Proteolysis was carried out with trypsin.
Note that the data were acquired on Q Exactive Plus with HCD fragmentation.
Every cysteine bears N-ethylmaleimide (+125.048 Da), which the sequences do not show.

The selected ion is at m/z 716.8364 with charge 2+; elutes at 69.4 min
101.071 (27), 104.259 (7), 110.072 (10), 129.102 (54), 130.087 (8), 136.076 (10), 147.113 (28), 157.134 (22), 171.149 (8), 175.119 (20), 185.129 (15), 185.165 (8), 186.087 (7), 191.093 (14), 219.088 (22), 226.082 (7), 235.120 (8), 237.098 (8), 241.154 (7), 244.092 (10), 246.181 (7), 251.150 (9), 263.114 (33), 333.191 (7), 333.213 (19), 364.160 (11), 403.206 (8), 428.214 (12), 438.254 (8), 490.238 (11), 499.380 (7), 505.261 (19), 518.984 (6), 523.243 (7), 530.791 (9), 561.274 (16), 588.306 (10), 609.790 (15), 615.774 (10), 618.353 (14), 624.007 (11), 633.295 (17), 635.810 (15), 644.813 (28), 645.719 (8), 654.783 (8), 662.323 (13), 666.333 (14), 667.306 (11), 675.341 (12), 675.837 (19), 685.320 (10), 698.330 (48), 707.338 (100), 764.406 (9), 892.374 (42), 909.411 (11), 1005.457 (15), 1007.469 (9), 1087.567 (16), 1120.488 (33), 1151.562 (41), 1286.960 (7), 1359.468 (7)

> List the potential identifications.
{"ALQDLDDTASGNGR": 0.99}

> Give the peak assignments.
imm. Q = 101.071, a2 = 157.134, y1 = 175.119, b2 = 185.129, y4 = 403.206, b4 = 428.214, y5 = 490.238, y6 = 561.274, y12-H2O 2+ = 615.774, y7 = 662.323, y9 = 892.374, y10 = 1005.457, y11 = 1120.488